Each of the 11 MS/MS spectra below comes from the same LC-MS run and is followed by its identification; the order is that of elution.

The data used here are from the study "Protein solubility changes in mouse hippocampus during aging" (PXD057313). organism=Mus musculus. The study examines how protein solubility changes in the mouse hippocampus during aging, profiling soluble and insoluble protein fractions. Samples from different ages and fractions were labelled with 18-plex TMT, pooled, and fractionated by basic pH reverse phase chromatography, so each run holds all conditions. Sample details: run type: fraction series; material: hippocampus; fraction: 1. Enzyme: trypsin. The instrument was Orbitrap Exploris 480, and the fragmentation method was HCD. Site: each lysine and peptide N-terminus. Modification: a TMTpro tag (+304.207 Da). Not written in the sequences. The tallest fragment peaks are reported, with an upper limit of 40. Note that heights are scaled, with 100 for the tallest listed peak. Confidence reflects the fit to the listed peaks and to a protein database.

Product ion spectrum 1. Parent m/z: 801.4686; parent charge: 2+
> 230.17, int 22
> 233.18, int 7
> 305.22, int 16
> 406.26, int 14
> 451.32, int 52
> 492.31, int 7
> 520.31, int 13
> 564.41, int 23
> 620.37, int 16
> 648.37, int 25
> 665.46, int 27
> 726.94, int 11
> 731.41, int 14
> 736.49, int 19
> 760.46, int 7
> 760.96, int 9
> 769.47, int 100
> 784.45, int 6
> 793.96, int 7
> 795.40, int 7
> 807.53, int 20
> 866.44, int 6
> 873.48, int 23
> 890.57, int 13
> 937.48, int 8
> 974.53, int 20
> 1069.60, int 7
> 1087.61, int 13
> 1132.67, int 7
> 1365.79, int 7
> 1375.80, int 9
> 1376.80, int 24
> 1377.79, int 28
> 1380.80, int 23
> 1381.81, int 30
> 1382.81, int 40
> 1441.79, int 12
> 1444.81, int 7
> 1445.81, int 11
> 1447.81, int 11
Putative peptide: TNQM(+15.99)AATIK
Estimated probability: 0.99
Lower-ranked matches: -
Elemental formula: C56[13C]14H122N14[15N]4O21S; Share of listed intensity explained: 61%
Interpreted peaks: [(305.22, "cleaved tag"), (406.26, "b1"), (451.32, "y1"), (492.31, "a2"), (520.31, "b2"), (564.41, "y2"), (620.37, "a3"), (648.37, "b3"), (665.46, "y3"), (731.41, "b4-64"), (736.49, "y4"), (769.47, "parent-64^2+"), (795.40, "b4"), (807.53, "y5"), (866.44, "b5"), (873.48, "b6-64"), (890.57, "y6-64"), (937.48, "b6"), (974.53, "b7-64"), (1087.61, "b8-64"), (1132.67, "y8-64")]

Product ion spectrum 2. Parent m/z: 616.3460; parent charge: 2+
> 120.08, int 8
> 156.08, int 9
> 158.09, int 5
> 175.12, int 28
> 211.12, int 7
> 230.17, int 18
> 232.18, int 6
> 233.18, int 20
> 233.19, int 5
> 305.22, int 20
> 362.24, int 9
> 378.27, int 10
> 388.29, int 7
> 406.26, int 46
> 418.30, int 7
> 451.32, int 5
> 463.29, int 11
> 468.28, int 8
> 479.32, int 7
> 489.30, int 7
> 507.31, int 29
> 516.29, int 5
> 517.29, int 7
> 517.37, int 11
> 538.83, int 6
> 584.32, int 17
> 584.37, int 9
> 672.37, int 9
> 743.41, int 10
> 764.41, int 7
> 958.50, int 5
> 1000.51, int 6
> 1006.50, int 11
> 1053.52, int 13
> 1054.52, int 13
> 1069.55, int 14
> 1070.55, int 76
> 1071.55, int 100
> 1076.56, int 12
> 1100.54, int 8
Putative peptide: YFGAQSVR
Estimated probability: 0.90
Lower-ranked matches: -
Elemental formula: C50[13C]7H87N13[15N]2O15; Share of listed intensity explained: 17%
Interpreted peaks: [(120.08, "imm F"), (158.09, "y1-17"), (175.12, "y1"), (305.22, "cleaved tag"), (468.28, "b1"), (672.37, "b3"), (743.41, "b4"), (764.41, "y7"), (958.50, "b6")]

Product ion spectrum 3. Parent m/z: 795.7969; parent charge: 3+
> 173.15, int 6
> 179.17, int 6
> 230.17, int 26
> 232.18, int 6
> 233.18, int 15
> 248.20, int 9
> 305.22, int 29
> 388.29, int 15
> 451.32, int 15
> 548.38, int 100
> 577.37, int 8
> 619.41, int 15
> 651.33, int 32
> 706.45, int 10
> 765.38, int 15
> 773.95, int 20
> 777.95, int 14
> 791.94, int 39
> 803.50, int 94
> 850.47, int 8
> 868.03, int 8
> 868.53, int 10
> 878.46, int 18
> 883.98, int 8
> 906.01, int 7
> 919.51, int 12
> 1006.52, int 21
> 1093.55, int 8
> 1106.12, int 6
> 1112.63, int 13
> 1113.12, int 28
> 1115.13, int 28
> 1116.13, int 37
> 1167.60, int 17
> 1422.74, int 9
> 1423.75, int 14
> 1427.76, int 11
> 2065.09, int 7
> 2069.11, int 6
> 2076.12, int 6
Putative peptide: GSSDGGLQSGKPSAPK
Estimated probability: 0.99
Lower-ranked matches: -
Elemental formula: C84[13C]21H176N22[15N]6O33; Share of listed intensity explained: 59%
Interpreted peaks: [(305.22, "cleaved tag"), (451.32, "y1"), (548.38, "y2"), (577.37, "int. SGK"), (619.41, "y3"), (651.33, "b4"), (706.45, "y4"), (765.38, "b6"), (791.94, "b11^2+"), (803.50, "y5"), (850.47, "a7"), (868.03, "y12^2+"), (868.53, "y12^2+ isotope"), (878.46, "b7"), (883.98, "b13^2+"), (919.51, "b14^2+"), (1006.52, "b8"), (1093.55, "b9")]

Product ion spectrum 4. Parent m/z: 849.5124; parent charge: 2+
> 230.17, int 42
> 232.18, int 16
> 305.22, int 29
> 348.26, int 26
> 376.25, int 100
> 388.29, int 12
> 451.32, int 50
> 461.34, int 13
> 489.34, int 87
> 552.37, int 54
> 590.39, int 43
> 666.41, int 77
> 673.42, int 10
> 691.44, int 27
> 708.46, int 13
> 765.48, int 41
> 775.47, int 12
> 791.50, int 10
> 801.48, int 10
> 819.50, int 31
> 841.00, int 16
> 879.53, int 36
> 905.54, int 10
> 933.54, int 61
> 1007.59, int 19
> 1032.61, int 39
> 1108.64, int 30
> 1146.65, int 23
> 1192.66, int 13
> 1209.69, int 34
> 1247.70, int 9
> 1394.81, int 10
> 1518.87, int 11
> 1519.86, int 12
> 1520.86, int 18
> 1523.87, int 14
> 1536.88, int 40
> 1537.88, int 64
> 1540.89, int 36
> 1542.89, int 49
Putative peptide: AITTQNVNTK
Estimated probability: 0.99
Lower-ranked matches: -
Elemental formula: C61[13C]14H130N16[15N]4O23; Share of listed intensity explained: 72%
Interpreted peaks: [(305.22, "cleaved tag"), (348.26, "a1"), (376.25, "b1"), (451.32, "y1"), (461.34, "a2"), (489.34, "b2"), (552.37, "y2"), (590.39, "b3"), (666.41, "y3"), (673.42, "b4-18"), (691.44, "b4"), (765.48, "y4"), (791.50, "a5"), (801.48, "b5-18"), (819.50, "b5"), (841.00, "parent-17^2+"), (879.53, "y5"), (905.54, "a6"), (933.54, "b6"), (1007.59, "y6"), (1032.61, "b7"), (1108.64, "y7"), (1146.65, "b8"), (1192.66, "y8-17"), (1209.69, "y8"), (1247.70, "b9")]

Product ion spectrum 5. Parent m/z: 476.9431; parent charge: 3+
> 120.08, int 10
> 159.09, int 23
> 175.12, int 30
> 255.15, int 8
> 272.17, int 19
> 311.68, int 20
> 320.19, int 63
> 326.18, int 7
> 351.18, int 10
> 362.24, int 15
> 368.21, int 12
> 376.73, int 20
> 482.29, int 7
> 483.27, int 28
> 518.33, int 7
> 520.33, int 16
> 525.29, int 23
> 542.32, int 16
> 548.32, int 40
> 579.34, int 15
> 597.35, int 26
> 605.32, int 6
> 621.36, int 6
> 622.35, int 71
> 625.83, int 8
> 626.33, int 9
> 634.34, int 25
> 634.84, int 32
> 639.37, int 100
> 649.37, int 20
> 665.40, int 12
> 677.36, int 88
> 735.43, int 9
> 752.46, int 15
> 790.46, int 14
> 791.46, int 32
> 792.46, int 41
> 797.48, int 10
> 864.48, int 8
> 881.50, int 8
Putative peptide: GWELPGGRPR
Estimated probability: 0.99
Lower-ranked matches: -
Elemental formula: C58[13C]7H102N18[15N]2O16; Share of listed intensity explained: 67%
Interpreted peaks: [(159.09, "imm W"), (175.12, "y1"), (255.15, "y2-17"), (272.17, "y2"), (311.68, "y6-17^2+"), (320.19, "y6^2+"), (362.24, "b1"), (368.21, "int. PGGR"), (376.73, "y7^2+"), (520.33, "a2"), (525.29, "y5-17"), (542.32, "y5"), (548.32, "b2"), (622.35, "y6-17"), (639.37, "y6"), (649.37, "a3"), (677.36, "b3"), (735.43, "y7-17"), (752.46, "y7"), (864.48, "y8-17"), (881.50, "y8")]

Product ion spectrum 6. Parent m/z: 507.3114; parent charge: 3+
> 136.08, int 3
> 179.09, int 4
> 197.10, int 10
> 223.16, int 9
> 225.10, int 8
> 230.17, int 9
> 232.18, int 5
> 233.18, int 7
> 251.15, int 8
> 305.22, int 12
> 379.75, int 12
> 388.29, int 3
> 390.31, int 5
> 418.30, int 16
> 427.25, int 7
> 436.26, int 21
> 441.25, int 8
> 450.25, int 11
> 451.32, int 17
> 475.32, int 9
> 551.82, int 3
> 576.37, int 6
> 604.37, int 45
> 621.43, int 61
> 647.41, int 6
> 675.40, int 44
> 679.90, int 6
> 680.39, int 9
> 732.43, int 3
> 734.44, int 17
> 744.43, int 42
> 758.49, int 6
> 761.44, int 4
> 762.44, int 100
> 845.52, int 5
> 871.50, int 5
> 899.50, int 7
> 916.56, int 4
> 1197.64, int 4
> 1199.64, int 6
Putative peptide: LGEASHLGK
Estimated probability: 0.99
Lower-ranked matches: -
Elemental formula: C55[13C]14H116N14[15N]4O19; Share of listed intensity explained: 84%
Interpreted peaks: [(197.10, "int. SH-28"), (223.16, "int. HL-28"), (225.10, "int. SH"), (251.15, "int. HL"), (305.22, "cleaved tag"), (379.75, "y4^2+"), (390.31, "a1"), (418.30, "b1"), (441.25, "b6-18^2+"), (450.25, "b6^2+"), (451.32, "y1"), (475.32, "b2"), (551.82, "y8^2+"), (576.37, "a3"), (604.37, "b3"), (621.43, "y3"), (647.41, "a4"), (675.40, "b4"), (734.44, "a5"), (744.43, "b5-18"), (758.49, "y4"), (762.44, "b5"), (845.52, "y5"), (871.50, "a6"), (899.50, "b6"), (916.56, "y6")]

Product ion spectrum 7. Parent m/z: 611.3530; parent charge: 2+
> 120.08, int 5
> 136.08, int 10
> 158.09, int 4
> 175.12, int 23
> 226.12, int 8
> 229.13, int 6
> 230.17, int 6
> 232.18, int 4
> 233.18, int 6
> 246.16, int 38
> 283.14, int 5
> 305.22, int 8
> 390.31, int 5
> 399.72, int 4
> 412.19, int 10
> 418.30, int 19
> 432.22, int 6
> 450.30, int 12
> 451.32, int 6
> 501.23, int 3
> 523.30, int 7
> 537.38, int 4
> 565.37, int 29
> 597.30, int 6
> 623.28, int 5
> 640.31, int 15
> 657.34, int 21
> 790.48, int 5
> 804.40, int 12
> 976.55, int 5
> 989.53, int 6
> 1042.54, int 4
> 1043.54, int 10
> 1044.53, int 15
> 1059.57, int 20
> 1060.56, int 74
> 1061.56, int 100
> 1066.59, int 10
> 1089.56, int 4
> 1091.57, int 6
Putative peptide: LFPQGEAR
Estimated probability: 0.99
Lower-ranked matches: -
Elemental formula: C49[13C]7H89N13[15N]2O15; Share of listed intensity explained: 41%
Interpreted peaks: [(120.08, "imm F"), (158.09, "y1-17"), (175.12, "y1"), (229.13, "y2-17"), (246.16, "y2"), (283.14, "int. PQG"), (305.22, "cleaved tag"), (390.31, "a1"), (412.19, "int. PQGE"), (418.30, "b1"), (432.22, "y4"), (537.38, "a2"), (565.37, "b2"), (640.31, "y6-17"), (657.34, "y6"), (790.48, "b4"), (804.40, "y7"), (976.55, "b6")]

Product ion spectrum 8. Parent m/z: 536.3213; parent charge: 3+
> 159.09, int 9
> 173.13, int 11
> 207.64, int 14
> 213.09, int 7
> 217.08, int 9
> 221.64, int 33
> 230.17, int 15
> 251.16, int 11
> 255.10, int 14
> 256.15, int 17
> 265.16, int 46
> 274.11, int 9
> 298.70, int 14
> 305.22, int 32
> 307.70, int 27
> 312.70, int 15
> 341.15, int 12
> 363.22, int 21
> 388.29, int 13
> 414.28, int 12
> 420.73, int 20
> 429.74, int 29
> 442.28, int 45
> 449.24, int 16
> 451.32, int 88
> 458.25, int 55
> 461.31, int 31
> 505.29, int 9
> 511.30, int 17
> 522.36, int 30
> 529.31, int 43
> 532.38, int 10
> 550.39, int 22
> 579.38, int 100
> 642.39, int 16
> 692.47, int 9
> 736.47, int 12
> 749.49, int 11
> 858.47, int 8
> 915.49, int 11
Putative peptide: HSLTDGLGAK
Estimated probability: 0.99
Lower-ranked matches: -
Elemental formula: C58[13C]14H121N15[15N]4O21; Share of listed intensity explained: 75%
Interpreted peaks: [(217.08, "int. TD"), (221.64, "b1^2+"), (256.15, "b2-18^2+"), (265.16, "b2^2+"), (274.11, "int. TDG"), (305.22, "cleaved tag"), (312.70, "b3-18^2+"), (363.22, "b4-18^2+"), (414.28, "a1"), (420.73, "b5-18^2+"), (429.74, "b5^2+"), (442.28, "b1"), (449.24, "b6-18^2+"), (451.32, "y1"), (458.25, "b6^2+"), (511.30, "b2-18"), (522.36, "y2"), (529.31, "b2"), (579.38, "y3"), (642.39, "b3"), (692.47, "y4"), (749.49, "y5"), (858.47, "b5"), (915.49, "b6")]

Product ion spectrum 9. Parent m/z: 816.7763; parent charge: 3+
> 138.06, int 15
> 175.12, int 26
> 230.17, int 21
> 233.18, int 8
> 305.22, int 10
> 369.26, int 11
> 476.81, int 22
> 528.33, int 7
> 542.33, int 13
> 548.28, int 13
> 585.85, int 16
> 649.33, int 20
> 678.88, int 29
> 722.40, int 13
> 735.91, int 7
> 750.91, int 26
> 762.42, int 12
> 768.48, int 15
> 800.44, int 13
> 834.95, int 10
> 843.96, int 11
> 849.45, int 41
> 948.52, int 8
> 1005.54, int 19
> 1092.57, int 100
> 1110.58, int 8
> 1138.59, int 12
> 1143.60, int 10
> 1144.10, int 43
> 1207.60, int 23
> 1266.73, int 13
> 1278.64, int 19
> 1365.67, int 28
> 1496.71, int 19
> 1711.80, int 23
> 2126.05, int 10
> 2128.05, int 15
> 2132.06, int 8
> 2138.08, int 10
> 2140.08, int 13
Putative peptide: KSQMSADSGVSLTSASQR
Estimated probability: 0.99
Lower-ranked matches: -
Elemental formula: C88[13C]14H176N26[15N]4O36S; Share of listed intensity explained: 71%
Interpreted peaks: [(175.12, "y1"), (305.22, "cleaved tag"), (369.26, "b1^2+"), (476.81, "b3^2+"), (542.33, "b4^2+"), (548.28, "y5"), (585.85, "b5^2+"), (649.33, "y6"), (678.88, "b7^2+"), (722.40, "b8^2+"), (750.91, "b9^2+"), (762.42, "y7"), (800.44, "b10^2+"), (834.95, "b11-18^2+"), (843.96, "b11^2+"), (849.45, "y8"), (948.52, "y9"), (1005.54, "y10"), (1092.57, "y11"), (1207.60, "y12"), (1278.64, "y13"), (1365.67, "y14"), (1496.71, "y15"), (1711.80, "y17")]

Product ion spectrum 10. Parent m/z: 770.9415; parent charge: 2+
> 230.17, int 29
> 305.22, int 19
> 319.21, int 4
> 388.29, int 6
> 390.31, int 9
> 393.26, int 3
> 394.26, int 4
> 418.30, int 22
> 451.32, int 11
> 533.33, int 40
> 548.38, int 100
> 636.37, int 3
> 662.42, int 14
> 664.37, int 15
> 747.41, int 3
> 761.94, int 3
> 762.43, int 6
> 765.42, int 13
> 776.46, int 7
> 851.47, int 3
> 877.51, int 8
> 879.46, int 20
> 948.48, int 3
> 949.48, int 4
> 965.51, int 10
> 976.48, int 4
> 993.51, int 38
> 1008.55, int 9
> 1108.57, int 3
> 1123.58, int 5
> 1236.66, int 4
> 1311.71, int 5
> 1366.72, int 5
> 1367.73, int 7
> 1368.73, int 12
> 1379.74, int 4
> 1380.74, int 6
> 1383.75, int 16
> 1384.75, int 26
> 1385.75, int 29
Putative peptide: LDMTNNPK
Estimated probability: 0.99
Lower-ranked matches: -
Elemental formula: C54[13C]14H115N13[15N]4O20S; Share of listed intensity explained: 68%
Interpreted peaks: [(305.22, "cleaved tag"), (390.31, "a1"), (418.30, "b1"), (451.32, "y1"), (533.33, "b2"), (548.38, "y2"), (636.37, "a3"), (662.42, "y3"), (664.37, "b3"), (747.41, "b4-18"), (761.94, "parent-18^2+"), (762.43, "parent-17^2+"), (765.42, "b4"), (776.46, "y4"), (851.47, "a5"), (877.51, "y5"), (879.46, "b5"), (965.51, "a6"), (976.48, "b6-17"), (993.51, "b6"), (1008.55, "y6"), (1123.58, "y7")]

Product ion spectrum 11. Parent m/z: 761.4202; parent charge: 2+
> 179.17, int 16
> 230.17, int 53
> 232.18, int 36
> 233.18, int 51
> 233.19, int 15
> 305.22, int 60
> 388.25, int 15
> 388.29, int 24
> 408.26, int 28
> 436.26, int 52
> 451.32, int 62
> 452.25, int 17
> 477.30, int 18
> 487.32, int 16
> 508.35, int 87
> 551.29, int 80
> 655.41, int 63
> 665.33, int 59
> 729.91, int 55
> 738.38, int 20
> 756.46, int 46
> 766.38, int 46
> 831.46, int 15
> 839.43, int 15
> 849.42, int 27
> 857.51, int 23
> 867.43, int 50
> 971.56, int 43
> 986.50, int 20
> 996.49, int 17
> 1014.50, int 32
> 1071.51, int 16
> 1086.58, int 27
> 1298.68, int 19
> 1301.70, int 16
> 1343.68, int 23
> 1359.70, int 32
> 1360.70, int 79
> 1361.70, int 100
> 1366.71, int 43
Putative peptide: MDNTTFGK
Estimated probability: 0.99
Lower-ranked matches: -
Elemental formula: C54[13C]14H110N12[15N]4O20S; Share of listed intensity explained: 58%
Interpreted peaks: [(305.22, "cleaved tag"), (408.26, "a1"), (436.26, "b1"), (451.32, "y1"), (508.35, "y2"), (551.29, "b2"), (655.41, "y3"), (665.33, "b3"), (738.38, "a4"), (756.46, "y4"), (766.38, "b4"), (839.43, "a5"), (849.42, "b5-18"), (857.51, "y5"), (867.43, "b5"), (971.56, "y6"), (986.50, "a6"), (996.49, "b6-18"), (1014.50, "b6"), (1071.51, "b7"), (1086.58, "y7")]